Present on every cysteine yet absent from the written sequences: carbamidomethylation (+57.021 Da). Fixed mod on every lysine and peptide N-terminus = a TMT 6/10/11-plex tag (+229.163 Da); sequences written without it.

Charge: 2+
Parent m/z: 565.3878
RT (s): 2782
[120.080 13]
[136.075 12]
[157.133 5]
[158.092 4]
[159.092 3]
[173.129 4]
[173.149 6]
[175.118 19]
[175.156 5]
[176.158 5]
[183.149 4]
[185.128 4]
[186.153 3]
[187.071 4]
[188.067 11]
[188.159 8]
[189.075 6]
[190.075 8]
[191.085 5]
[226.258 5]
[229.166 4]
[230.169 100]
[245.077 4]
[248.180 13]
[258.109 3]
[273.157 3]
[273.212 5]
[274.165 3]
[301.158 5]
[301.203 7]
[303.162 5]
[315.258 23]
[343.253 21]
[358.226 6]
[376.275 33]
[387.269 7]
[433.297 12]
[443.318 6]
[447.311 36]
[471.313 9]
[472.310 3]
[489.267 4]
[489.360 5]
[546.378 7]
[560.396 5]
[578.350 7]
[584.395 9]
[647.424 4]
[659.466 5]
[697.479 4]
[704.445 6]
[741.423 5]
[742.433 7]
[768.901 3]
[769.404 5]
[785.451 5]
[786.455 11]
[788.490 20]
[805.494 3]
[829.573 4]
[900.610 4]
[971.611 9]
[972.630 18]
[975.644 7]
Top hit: AGILIGK (prob. 90%) or AGLIIGK (prob. 5%)
Elemental formula: C47[13C]8H98N10[15N]2O12
Calculated monoisotopic mass: 1128.7636 Da
Precursor error: -2.3 ppm
Cleavages seen: 6 of 6
Neutral mass: 1128.761 Da
Order not shown by the fragments: none
Peak labels (best match): 376.275 y1, 433.297 y2, 546.378 y3, 659.466 y4, 829.573 y6, 301.203 b1, 358.226 b2, 471.313 b3, 584.395 b4, 697.479 b5, 273.212 a1, 443.318 a3, 230.169 tag ion

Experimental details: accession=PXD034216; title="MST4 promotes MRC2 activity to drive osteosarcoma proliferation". Organism: Homo sapiens. Protease used: trypsin. Spectra were recorded on Orbitrap Fusion using HCD fragmentation.